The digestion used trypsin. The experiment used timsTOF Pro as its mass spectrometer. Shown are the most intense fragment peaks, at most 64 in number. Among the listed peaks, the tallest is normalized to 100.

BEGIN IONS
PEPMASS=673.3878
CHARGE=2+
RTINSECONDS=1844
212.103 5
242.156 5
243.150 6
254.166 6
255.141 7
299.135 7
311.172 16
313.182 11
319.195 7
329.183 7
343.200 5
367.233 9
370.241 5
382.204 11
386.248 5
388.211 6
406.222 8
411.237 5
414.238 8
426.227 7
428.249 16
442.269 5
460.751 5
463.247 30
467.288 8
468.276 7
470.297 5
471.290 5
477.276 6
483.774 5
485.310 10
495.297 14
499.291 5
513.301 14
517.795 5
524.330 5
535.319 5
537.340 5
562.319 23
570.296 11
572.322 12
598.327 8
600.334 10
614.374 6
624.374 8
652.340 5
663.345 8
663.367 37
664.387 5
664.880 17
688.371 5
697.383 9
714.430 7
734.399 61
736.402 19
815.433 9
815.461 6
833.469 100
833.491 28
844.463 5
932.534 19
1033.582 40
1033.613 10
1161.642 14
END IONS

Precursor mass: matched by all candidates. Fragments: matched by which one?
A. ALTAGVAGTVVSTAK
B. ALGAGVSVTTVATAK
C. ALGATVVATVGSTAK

Answer C: ALGATVVATVGSTAK. In terms of matched b and y ions, the counts are 7 for A, 4 for B and 13 for C.

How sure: very strong, 99%
Peak identities: 833.469 = y9; 734.399 = y8; 1033.582 = y11; 663.367 = y7; 463.247 = y5; 562.319 = y6; 932.534 = y10; 664.880 = p-NH3++; 495.297 = b6-H2O; 513.301 = b6; 1161.642 = y13; 572.322 = y13-H2O++; 313.182 = b4; 406.222 = y4; 414.238 = b5; 319.195 = y3; 815.461 = y9-H2O; 388.211 = y4-H2O; 664.387 = p-H2O++